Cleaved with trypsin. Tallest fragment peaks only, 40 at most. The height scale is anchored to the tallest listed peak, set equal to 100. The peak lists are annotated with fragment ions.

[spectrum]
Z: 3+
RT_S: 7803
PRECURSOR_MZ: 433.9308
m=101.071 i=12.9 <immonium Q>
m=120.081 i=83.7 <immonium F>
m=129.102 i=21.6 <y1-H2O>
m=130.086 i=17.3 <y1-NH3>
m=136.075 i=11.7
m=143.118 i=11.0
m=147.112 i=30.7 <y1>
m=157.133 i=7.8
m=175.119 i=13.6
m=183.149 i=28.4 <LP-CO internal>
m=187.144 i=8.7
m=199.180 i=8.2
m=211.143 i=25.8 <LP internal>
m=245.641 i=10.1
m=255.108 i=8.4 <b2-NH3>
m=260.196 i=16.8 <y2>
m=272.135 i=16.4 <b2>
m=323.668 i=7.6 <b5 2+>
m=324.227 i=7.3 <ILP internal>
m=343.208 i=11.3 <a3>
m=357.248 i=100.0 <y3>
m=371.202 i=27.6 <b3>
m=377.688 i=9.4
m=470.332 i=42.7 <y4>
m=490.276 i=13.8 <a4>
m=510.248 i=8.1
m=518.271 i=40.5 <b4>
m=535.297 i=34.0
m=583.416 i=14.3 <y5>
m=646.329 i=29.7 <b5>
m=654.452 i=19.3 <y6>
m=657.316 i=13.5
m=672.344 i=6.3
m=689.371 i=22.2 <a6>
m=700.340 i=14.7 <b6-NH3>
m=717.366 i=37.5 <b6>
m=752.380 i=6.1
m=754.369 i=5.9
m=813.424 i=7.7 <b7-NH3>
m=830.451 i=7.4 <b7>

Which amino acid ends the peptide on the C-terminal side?
Residue: lysine (K).

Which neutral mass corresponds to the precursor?
Taking the proton mass 1.00728 off the m/z and then multiplying by 3 gives 1298.771 Da.

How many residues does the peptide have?
Its length is 11 residues.

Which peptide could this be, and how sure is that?
DRVFQAILPLK (confidence 99%)

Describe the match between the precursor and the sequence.
The calculated value is m/z 433.9310, and the resulting error is -0.4 ppm.

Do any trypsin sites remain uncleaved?
1: after R2.